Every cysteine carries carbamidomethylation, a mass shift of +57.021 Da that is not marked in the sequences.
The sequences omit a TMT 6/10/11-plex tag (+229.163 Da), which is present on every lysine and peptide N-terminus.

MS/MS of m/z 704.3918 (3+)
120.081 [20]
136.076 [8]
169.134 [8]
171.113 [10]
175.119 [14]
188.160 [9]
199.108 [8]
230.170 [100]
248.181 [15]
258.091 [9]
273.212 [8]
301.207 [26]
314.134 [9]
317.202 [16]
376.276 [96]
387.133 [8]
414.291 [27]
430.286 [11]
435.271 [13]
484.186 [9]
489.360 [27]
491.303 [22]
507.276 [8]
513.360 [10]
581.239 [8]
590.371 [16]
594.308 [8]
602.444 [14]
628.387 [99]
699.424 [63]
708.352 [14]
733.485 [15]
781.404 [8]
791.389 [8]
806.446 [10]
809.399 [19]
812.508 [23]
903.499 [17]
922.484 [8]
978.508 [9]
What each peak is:
  376.276 y1
  489.360 y2
  602.444 y3
  733.485 y4
  507.276 b2
  594.308 b3
  708.352 b4
  809.399 b5
  922.484 b6
  791.389 b5-H2O
  781.404 a5
  136.076 immonium Y
  230.170 intact tag
Candidates:
1. YNSNTLNNDIMLIK, 99%
Modified residues: only the fixed ones
Calculated mass: 2110.1498 Da
Bond coverage: 9 of 13
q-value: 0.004
Protein match: Serine protease 1 (PRSS1, P00760)
Species: Bos taurus

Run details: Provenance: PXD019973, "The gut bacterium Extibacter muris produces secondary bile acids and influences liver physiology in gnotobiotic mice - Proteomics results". The sample comes from Mus musculus. Sample details: material: liver. Proteolytic enzyme: trypsin. Data acquired on Q Exactive HF.